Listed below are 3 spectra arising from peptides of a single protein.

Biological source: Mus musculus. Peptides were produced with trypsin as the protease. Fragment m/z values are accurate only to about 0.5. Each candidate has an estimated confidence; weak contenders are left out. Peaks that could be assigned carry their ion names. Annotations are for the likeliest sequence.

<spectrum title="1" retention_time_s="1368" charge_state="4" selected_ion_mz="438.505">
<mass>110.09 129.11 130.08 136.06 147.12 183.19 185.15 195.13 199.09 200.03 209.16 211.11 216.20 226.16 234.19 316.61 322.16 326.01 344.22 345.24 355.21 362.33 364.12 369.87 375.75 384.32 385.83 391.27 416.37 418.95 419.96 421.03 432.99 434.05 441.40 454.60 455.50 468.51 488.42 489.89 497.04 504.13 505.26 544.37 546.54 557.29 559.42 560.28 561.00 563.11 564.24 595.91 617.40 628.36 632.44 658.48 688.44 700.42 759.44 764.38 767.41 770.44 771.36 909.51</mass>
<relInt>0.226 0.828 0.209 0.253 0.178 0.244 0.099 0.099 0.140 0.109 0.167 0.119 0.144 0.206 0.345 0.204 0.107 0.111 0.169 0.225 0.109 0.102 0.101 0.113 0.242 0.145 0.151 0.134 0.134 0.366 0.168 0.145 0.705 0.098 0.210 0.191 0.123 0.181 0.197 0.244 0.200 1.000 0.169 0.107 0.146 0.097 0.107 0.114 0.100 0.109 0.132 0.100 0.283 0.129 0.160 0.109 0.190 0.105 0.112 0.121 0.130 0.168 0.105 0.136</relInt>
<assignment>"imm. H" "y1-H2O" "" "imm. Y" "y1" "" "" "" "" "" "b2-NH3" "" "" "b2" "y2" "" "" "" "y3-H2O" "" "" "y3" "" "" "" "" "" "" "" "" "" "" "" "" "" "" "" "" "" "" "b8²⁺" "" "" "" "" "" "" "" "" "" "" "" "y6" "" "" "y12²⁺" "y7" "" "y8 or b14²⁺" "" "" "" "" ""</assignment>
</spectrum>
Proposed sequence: KPPIYKQHAALAAQSK
Conf.: 99%

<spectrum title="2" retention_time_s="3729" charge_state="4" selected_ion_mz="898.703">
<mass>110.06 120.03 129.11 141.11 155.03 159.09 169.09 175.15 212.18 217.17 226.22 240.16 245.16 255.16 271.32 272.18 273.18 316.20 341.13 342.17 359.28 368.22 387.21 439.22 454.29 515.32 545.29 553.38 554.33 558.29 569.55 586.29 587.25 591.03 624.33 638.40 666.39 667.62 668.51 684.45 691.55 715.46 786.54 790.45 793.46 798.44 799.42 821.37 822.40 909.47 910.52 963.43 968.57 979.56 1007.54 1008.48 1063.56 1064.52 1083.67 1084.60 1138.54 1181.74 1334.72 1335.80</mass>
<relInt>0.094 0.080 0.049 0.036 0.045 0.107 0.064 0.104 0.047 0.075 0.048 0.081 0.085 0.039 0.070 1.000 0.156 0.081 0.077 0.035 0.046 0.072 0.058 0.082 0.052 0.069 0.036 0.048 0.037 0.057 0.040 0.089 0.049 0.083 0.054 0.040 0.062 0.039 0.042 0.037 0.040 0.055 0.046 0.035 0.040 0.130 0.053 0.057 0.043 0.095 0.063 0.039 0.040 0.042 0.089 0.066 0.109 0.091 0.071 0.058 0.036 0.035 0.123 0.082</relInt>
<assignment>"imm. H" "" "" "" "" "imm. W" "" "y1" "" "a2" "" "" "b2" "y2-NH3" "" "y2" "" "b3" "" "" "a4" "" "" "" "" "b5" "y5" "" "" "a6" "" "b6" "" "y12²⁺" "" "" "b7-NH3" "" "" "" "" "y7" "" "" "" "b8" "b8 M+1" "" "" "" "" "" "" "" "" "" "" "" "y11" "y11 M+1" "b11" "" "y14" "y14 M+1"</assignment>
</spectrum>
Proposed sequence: FPAAQAPDPNEIPKIETDHWPGPPSLAAVGTDPR
Conf.: 99%

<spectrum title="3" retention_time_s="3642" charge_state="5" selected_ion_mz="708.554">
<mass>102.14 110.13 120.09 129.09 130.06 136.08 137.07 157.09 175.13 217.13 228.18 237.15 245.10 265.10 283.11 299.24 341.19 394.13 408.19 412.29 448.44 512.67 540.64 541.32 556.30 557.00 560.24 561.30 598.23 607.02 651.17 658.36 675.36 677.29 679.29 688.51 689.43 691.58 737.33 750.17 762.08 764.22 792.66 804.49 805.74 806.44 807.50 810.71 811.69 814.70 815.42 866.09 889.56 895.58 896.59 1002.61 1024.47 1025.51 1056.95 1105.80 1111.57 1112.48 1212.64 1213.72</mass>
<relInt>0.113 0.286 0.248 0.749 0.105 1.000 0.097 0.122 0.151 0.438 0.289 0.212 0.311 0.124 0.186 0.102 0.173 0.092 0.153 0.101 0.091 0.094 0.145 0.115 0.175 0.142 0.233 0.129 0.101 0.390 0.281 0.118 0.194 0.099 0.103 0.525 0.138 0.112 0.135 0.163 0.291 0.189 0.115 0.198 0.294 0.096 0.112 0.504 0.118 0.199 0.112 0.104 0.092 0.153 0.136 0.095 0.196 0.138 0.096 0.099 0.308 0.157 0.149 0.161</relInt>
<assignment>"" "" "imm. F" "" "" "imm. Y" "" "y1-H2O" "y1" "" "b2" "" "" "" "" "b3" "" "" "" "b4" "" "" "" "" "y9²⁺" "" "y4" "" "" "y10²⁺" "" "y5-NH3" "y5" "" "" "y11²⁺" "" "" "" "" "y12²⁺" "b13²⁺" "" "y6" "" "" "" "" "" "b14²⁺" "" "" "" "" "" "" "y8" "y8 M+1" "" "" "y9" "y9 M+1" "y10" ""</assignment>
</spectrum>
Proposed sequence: VKAIYDIERPDLITYEPFYTSGYEDKQER
Conf.: 99%

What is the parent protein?
Actin-binding LIM protein 1 (Ablim1, Q8K4G5).

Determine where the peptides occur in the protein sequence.
VKAIYDIERPDLITYEPFYTSGYEDKQER (436-464), KPPIYKQHAALAAQSK (608-623), FPAAQAPDPNEIPKIETDHWPGPPSLAAVGTDPR (634-667).

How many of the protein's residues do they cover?
They account for 79 of the protein's 861 residues (9%).